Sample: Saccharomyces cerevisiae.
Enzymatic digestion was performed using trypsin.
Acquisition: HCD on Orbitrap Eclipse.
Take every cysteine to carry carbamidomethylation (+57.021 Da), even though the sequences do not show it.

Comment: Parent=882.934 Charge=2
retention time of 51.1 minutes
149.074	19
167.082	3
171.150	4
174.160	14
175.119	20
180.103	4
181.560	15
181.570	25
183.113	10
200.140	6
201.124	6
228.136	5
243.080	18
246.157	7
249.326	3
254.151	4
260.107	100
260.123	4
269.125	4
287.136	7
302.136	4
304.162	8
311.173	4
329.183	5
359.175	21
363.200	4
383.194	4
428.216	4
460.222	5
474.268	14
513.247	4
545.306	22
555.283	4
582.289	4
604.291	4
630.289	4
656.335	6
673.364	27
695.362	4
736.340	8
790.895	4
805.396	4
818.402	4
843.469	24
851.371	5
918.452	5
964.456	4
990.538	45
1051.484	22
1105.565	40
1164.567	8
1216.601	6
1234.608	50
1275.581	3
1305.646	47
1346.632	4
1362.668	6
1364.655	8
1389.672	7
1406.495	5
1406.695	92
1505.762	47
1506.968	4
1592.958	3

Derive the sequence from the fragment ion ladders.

Neutral precursor mass: 1763.853 Da, from m/z 882.934 at charge 2+.

The y ladder begins at 19.018 (water plus a proton) and is read from the C-terminus:
y1 175.119: +156.101 = R
y2 304.162: +129.043 = E
y? 474.268: +170.106 = a gap that may be A + V, or G + L/I (this step gives no order)
y? 545.306: +71.038 = A
y? 673.364: +128.058 = Q
y? 843.469: +170.105 = a gap that may be A + V, or G + L/I (this step gives no order)
y? 990.538: +147.069 = F
y? 1105.565: +115.027 = D
y? 1234.608: +129.043 = E
y? 1305.646: +71.038 = A
y? 1406.695: +101.049 = T
y? 1505.762: +99.067 = V
Step from the last y ion to MH+: 259.10 = a gap that may be C(+57.02) + V, or M + Q (this step gives no order)

Beginning at a proton (1.007), read the b ions from the N-terminus:
b2 260.107: +259.100 = a gap that may be C(+57.02) + V, or M + Q (this step gives no order)
b3 359.175: +99.068 = V
b4 460.222: +101.047 = T

The steps fix [259.100]VTAEDF[170.105]QA[170.106]ER, where a mass stands for residues that they leave open.

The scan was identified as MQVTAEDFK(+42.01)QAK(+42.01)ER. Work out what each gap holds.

259.100 = MQ (calculated 259.099)
170.105 = K(+42.01) (calculated 170.106)
170.106 = K(+42.01) (calculated 170.106)
Its calculated mass is 1763.851 Da, and the precursor gives 1763.853.

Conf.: 90%
Ion assignments: [(260.107, "b2"), (1406.695, "y11"), (1234.608, "y9"), (1305.646, "y10"), (1505.762, "y12"), (990.538, "y7"), (1105.565, "y8"), (673.364, "y5"), (843.469, "y6"), (545.306, "y4"), (359.175, "b3"), (175.119, "y1"), (243.080, "b2-NH3"), (474.268, "y3"), (183.113, "int(VT-H2O)"), (304.162, "y2"), (1389.672, "y11-NH3"), (287.136, "y2-NH3"), (200.140, "int(QV-CO)"), (201.124, "int(VT)"), (1216.601, "y9-H2O"), (656.335, "y5-NH3"), (228.136, "int(QV)"), (460.222, "b4"), (329.183, "int(QVT)"), (302.136, "int(TAE)"), (311.173, "int(QVT-H2O)"), (513.247, "b5-H2O")]